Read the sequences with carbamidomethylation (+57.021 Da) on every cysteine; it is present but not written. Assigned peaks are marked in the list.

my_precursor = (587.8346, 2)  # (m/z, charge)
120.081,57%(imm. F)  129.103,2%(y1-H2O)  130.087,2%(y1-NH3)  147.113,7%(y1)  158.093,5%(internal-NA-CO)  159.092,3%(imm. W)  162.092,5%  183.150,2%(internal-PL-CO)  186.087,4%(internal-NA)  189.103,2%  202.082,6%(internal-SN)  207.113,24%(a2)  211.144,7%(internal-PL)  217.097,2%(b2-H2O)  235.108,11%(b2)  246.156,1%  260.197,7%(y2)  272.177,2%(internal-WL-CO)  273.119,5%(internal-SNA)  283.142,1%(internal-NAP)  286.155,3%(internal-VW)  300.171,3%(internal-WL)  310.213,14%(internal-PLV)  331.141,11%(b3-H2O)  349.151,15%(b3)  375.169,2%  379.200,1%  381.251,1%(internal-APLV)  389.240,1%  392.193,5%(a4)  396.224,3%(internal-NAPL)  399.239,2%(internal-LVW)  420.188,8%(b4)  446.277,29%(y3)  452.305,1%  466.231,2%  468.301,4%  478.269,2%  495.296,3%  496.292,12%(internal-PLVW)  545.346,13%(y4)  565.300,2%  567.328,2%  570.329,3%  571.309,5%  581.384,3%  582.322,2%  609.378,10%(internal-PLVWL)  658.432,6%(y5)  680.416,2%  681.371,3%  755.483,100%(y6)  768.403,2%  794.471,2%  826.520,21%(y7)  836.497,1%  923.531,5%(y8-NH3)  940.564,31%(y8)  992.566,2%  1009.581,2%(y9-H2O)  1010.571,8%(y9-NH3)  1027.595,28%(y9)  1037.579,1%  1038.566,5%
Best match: FSNAPLVWLK
Reliability: very strong
Mods: none; Formula: C58H87N13O13; Precursor mass error: +0.0 ppm; Bonds covered: 9 of 9; Measured neutral mass: 1173.655 Da; Stretches of unproven order: none

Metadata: The study covers Spodoptera frugiperda and Trichoplusia ni. Experimental condition: strain: High Five; material: cells; extract: tryptic peptides, high pH reversed-phase prefractionated; method: MaxQuant Andromeda peak list, HCD FTMS. Protein cleavage by trypsin. The software merged each recognised isotope cluster into one peak at charge 1.